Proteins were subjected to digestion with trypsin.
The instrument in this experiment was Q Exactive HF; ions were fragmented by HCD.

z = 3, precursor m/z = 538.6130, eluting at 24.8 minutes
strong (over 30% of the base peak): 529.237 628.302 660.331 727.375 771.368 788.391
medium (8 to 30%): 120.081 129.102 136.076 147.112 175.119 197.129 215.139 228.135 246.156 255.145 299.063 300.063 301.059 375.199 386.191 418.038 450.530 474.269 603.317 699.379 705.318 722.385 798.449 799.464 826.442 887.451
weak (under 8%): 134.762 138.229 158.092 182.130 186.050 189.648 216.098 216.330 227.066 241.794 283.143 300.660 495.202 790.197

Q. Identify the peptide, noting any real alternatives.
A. DRQEVVVQGEVEAR - 0.99

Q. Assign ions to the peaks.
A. 158.09 y1-NH3, 175.12 y1, 228.14 int. VQ, 246.16 y2, 375.20 y3, 474.27 y4, 529.24 b4, 628.30 b5, 660.33 y6, 699.38 a6, 727.38 b6, 771.37 y7-NH3, 788.39 y7, 798.45 a7, 826.44 b7, 887.45 y8

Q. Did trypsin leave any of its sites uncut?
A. Cleavage was missed after R2, for a total of 1.

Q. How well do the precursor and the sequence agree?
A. The calculated m/z is 538.6129, so the error is +0.2 ppm.